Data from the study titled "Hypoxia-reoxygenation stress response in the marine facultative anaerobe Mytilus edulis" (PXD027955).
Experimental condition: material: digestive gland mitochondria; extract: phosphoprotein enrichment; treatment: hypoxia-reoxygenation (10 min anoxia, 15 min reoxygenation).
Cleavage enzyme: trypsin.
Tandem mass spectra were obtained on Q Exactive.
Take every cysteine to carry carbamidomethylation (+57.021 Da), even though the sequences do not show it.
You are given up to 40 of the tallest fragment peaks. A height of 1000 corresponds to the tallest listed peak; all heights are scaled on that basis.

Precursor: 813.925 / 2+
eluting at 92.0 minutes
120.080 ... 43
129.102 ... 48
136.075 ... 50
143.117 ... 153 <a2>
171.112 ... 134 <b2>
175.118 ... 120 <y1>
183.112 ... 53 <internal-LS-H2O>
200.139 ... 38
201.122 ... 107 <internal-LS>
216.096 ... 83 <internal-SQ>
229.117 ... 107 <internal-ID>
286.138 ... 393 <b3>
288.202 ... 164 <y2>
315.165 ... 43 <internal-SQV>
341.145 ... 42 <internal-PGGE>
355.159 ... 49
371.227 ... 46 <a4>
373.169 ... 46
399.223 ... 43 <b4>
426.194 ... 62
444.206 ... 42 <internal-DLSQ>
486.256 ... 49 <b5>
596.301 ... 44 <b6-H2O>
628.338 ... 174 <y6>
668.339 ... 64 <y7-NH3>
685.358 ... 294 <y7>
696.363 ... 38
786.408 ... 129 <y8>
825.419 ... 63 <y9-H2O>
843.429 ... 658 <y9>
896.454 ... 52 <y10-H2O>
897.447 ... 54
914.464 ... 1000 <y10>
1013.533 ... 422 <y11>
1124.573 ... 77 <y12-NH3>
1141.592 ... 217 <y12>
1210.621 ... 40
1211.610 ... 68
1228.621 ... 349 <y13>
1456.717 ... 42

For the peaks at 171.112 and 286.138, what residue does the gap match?
The residue mass of aspartate (D) is 115.027, which matches the gap of 115.026.

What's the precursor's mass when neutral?
Evaluating 2 × (m/z − 1.00728) gives 1625.835 Da.

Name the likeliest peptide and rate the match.
GIDLSQVAGTGPGGEIR (confidence 99%)